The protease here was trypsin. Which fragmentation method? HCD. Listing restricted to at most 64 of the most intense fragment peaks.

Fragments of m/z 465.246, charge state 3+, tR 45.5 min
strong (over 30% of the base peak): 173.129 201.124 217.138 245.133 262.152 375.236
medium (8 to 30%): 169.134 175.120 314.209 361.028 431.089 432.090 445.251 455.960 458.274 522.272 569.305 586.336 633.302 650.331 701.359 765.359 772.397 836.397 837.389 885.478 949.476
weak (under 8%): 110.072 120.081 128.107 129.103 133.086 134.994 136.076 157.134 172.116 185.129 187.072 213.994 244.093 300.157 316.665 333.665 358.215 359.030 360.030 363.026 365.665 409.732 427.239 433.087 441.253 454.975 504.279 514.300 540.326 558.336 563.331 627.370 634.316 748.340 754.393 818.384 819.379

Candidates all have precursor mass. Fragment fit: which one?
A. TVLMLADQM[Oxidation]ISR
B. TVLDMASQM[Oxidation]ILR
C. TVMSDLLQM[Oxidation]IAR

A: TVLMLADQM[Oxidation]ISR.

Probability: 99%
Peak annotations:
ion	m/z
int. LA-CO	157.134
a2	173.129
y1	175.120
int. LA	185.129
int. AD	187.072
b2	201.124
int. LM-CO	217.138
int. DQ	244.093
int. LM	245.133
y2	262.152
int. LAD	300.157
b3	314.209
y5-H2O++	316.665
int. LML	358.215
y3	375.236
b4-H2O	427.239
b4	445.251
y4-CH4SO	458.274
y4	522.272
b5-H2O	540.326
b5	558.336
y5-CH4SO	586.336
y5-NH3	633.302
y5	650.331
y6-CH4SO	701.359
y6-NH3	748.340
y6	765.359
y7-CH4SO	772.397
y7-H2O	818.384
y7	836.397
y8-CH4SO	885.478
y8	949.476